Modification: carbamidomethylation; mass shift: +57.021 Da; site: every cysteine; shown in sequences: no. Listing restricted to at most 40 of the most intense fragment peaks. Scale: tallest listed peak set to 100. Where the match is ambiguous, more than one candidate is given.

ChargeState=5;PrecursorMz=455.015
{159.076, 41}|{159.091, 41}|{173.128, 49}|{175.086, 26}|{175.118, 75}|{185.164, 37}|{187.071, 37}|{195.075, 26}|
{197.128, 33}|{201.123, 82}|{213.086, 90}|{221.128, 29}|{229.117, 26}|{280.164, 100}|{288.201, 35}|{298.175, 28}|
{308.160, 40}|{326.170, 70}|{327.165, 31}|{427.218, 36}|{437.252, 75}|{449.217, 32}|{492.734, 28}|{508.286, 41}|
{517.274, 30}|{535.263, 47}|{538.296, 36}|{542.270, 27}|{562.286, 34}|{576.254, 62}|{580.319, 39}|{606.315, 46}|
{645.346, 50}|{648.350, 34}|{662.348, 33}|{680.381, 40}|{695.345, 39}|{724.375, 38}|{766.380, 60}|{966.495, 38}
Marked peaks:
| m/z | ion |
|---|---|
| 175.118 | y1 |
| 449.217 | y7^2+ |
| 492.734 | y8^2+ |
| 508.286 | y4 |
| 542.270 | y9^2+ |
| 606.315 | y10^2+ |
| 645.346 | y5 |
Likeliest peptide: GAGECDDELIKVSHDHGLYR [probable, 90%]
Chemical formula: C95H147N29O34S; Calculated monoisotopic mass: 2270.0386 Da; Explained intensity: 17%; Cleavages seen: 7 of 19; Source protein: Clathrin heavy chain (CHC, B7G4Y3); Location: 911-930; Protein's organism: Phaeodactylum tricornutum

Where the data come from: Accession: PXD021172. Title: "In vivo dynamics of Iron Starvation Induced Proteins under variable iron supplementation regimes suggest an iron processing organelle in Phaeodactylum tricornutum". The sample was obtained from Phaeodactylum tricornutum. Sample details: material: cells. Digest: trypsin. Data were collected on Q Exactive Plus.